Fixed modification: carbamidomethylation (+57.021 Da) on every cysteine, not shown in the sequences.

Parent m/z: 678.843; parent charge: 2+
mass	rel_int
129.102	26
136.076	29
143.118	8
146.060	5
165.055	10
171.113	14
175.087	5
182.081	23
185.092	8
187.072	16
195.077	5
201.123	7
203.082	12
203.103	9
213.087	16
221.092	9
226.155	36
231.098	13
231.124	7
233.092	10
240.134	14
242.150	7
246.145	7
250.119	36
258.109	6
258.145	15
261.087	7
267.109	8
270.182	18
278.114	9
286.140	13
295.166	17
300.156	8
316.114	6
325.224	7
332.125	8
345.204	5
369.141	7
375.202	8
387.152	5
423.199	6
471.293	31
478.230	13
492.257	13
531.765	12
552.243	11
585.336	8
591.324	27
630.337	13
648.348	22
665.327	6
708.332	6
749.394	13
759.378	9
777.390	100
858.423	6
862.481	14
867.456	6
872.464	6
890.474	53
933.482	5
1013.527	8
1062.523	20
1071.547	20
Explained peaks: imm Y 136.076, y1 182.081, a3 258.145, b3 286.140, y2 295.166, int(GEL) 300.156, int(HEVG) 423.199, int(PKHE) 492.257, b10++ 531.765, int(PKHEV) 591.324, b6-H2O 630.337, b6 648.348, a7 749.394, b7-H2O 759.378, b7 777.390, b9 933.482, b10 1062.523, y9 1071.547
Rank 1: DGIPKHEVGELY
Match confidence: 99%
Modifications: none; Share of listed intensity explained: 40%; Cleavages seen: 6 of 11; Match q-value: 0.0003; Protein match: NADH dehydrogenase [ubiquinone] 1 alpha subcomplex subunit 10, mitochondrial (nuo-4, Q21233); Protein positions: 339-350

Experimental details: The sample is from Caenorhabditis elegans. Recorded for this sample: strain: syp-4::ha(ie29); gfp::cosa-1(meIs8); genotype: HA-tagged SYP-4, GFP-tagged COSA-1; material: meiotic nuclei from germline; time: young adult (48 hours after L1); medium: peptone-enriched nematode growth medium with E. coli OP50; treatment: bait: anti-HA antibody (SYP-4::HA); extract: anti-HA immunoprecipitation, in-gel digestion. Enzyme used for proteolysis: chymotrypsin.